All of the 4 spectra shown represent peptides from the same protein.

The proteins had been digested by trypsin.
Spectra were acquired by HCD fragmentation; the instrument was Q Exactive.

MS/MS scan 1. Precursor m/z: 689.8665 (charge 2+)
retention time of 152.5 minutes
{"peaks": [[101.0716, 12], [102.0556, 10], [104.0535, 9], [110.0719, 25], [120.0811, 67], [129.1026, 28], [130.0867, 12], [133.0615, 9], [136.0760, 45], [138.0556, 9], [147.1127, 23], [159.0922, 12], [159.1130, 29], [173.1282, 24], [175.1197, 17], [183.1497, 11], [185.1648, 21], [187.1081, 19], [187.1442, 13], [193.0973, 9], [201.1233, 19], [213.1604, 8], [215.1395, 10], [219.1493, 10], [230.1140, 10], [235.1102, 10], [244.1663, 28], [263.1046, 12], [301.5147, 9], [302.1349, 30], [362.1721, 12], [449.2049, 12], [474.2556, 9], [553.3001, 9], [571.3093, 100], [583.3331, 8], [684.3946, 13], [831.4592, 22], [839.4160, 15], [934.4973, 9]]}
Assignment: SVDFVFIPPETK
Estimated confidence: 99%
Alternatives: none found
What each peak is:
- imm. E, 102.0556
- imm. F, 120.0811
- y1-H2O+, 129.1026
- y1-NH3+, 130.0867
- y1+, 147.1127
- a2+, 159.1130
- b2+, 187.1081
- internal DF-CO, 235.1102
- internal DF, 263.1046
- b3+, 302.1349
- internal VDF, 362.1721
- b4+, 449.2049
- y4+, 474.2556
- y5-H2O+, 553.3001
- y5+, 571.3093
- y6+, 684.3946
- y7+, 831.4592

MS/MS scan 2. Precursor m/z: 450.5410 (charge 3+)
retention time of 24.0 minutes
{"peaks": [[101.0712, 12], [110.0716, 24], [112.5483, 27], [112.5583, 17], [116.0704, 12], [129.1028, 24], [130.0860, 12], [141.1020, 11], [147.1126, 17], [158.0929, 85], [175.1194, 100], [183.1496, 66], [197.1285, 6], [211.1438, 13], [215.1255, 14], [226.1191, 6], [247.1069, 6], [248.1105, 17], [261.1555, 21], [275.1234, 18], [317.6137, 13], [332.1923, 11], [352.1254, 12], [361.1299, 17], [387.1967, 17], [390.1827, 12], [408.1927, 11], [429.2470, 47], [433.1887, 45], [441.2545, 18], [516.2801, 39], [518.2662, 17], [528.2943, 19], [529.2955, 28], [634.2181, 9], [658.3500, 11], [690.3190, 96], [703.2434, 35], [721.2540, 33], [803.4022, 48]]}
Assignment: HHEDDSLSPANK
Estimated confidence: 99%
Alternatives: none found
What each peak is:
- imm. H, 110.0716
- y1-H2O+, 129.1028
- y1-NH3+, 130.0860
- y1+, 147.1126
- y4++, 215.1255
- y2+, 261.1555
- b2+, 275.1234
- b5++, 317.6137
- y3+, 332.1923
- b6-H2O++, 352.1254
- b6++, 361.1299
- y4+, 429.2470
- y5+, 516.2801
- b5+, 634.2181
- b6-H2O+, 703.2434
- b6+, 721.2540

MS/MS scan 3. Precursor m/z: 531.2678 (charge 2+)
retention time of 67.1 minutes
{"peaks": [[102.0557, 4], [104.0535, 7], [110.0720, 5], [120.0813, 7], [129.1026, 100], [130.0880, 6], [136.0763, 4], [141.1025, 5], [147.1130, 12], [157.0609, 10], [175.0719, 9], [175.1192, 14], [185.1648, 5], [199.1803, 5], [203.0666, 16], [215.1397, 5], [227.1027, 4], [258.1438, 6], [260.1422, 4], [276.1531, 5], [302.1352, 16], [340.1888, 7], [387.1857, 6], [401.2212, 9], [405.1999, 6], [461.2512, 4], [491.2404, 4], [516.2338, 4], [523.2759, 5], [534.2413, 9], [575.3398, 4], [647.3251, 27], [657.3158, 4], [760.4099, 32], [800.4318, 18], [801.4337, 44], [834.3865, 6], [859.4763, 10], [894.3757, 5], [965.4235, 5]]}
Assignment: SDVLLEEEK
Estimated confidence: 90%
Alternatives: none found
What each peak is:
- imm. E, 102.0557
- y1-H2O+, 129.1026
- y1-NH3+, 130.0880
- y1+, 147.1130
- a2+, 175.0719
- b2+, 203.0666
- y2-H2O+, 258.1438
- y2+, 276.1531
- b3+, 302.1352
- y3-H2O+, 387.1857
- y3+, 405.1999
- y4-H2O+, 516.2338
- y4+, 534.2413
- y5+, 647.3251
- y6+, 760.4099
- y7+, 859.4763

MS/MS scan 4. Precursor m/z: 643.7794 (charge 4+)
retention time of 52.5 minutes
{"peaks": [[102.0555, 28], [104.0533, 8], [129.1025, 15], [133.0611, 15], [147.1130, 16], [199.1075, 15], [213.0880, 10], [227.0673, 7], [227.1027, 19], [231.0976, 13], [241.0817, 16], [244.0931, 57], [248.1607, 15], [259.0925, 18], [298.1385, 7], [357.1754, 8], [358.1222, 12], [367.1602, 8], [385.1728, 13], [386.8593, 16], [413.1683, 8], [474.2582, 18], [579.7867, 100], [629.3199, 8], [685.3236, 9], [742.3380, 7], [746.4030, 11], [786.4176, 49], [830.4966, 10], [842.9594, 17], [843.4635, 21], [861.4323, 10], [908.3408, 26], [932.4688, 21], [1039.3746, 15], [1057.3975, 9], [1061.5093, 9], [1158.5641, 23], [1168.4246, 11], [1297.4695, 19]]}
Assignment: EEESQHGEMEEVPEADGSKPETK
Estimated confidence: 99%
Alternatives: none found
What each peak is:
- a1+, 102.0555
- imm. M, 104.0533
- y1-H2O+, 129.1025
- y1+, 147.1130
- internal PE-CO, 199.1075
- internal PE, 227.1027
- a2+, 231.0976
- b2-H2O+, 241.0817
- internal ADG, 244.0931
- y2+, 248.1607
- b2+, 259.0925
- internal PEA, 298.1385
- y11+++, 386.8593
- internal PEAD, 413.1683
- y4+, 474.2582
- y11++, 579.7867
- y12++, 629.3199
- y13-NH3++, 685.3236
- y7+, 746.4030
- y8+, 861.4323
- b8-H2O+, 908.3408
- y9+, 932.4688
- b9-H2O+, 1039.3746
- b9+, 1057.3975
- y10+, 1061.5093
- y11+, 1158.5641
- b10-H2O+, 1168.4246
- b11-H2O+, 1297.4695

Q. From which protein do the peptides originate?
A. Telomere-associated protein RIF1 (RIF1, E1C2U2, Gallus gallus).